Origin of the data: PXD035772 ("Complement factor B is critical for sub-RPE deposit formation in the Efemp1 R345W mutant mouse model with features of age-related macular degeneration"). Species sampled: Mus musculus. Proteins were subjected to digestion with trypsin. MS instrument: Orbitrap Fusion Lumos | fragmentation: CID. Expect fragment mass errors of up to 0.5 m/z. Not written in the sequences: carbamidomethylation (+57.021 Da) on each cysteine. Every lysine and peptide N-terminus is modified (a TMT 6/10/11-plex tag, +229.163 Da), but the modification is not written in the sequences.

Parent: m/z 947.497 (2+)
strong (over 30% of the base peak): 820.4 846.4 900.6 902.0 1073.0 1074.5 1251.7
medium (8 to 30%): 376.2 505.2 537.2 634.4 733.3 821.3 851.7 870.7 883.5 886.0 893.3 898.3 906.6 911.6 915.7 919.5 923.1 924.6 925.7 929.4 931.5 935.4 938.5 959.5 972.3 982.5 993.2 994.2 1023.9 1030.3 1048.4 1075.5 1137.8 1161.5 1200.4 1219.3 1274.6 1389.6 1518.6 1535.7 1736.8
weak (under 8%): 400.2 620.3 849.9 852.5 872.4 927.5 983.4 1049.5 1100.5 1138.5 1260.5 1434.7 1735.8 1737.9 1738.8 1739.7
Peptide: ETCLILDGEEEK, probability 99%
Modified residues: only the fixed ones
Molecular formula: C75[13C]8H138N16[15N]2O29S
Intensity explained: 41%
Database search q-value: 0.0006
Protein's organism: Mus musculus
Ions assigned:
* 820.4 = y5
* 1074.5 = b7
* 846.4 = b5
* 1048.4 = y7
* 733.3 = b4
* 1075.5 = b7 M+1
* 935.4 = y6
* 821.3 = y5 M+1
* 1161.5 = y8
* 931.5 = a6
* 376.2 = y1
* 1535.7 = y11
* 938.5 = precursor-H2O++
* 959.5 = b6
* 1274.6 = y9
* 1518.6 = b11
* 505.2 = y2
* 1389.6 = b10
* 634.4 = y3
* 1434.7 = y10
* 1260.5 = b9
* 1049.5 = y7 M+1
* 620.3 = b3